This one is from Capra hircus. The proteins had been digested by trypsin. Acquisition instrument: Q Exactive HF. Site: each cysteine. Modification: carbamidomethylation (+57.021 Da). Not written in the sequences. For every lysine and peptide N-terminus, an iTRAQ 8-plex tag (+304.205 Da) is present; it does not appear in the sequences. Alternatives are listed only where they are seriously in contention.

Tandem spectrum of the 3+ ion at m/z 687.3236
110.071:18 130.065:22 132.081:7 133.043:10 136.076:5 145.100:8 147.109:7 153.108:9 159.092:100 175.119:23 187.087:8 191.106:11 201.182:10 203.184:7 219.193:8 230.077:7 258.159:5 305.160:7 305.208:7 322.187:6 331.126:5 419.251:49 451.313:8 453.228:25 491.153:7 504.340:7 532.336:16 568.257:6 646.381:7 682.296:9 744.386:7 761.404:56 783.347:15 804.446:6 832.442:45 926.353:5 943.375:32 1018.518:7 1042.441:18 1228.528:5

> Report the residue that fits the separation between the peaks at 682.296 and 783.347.
With a residue mass of 101.048, threonine (T) matches the gap of 101.051.

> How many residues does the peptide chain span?
14 residues in total.

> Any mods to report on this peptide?
No modification to report.

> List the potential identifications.
NINDAWVCTNDMFR (firm)

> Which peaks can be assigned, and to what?
133.043 = immonium C(cam), 159.092 = immonium W, 175.119 = y1, 230.077 = internal ND, 305.160 = y2-NH3, 322.187 = y2, 331.126 = internal TND, 419.251 = b1, 453.228 = y3, 491.153 = internal CTND, 504.340 = a2, 532.336 = b2, 568.257 = y4, 646.381 = b3, 682.296 = y5, 744.386 = b4-NH3, 761.404 = b4, 783.347 = y6, 804.446 = a5, 832.442 = b5, 926.353 = y7-NH3, 943.375 = y7, 1018.518 = b6, 1042.441 = y8, 1228.528 = y9

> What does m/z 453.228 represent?
That's y3 at m/z 453.228, in other words the last 3 residues (MFR), charge 1+.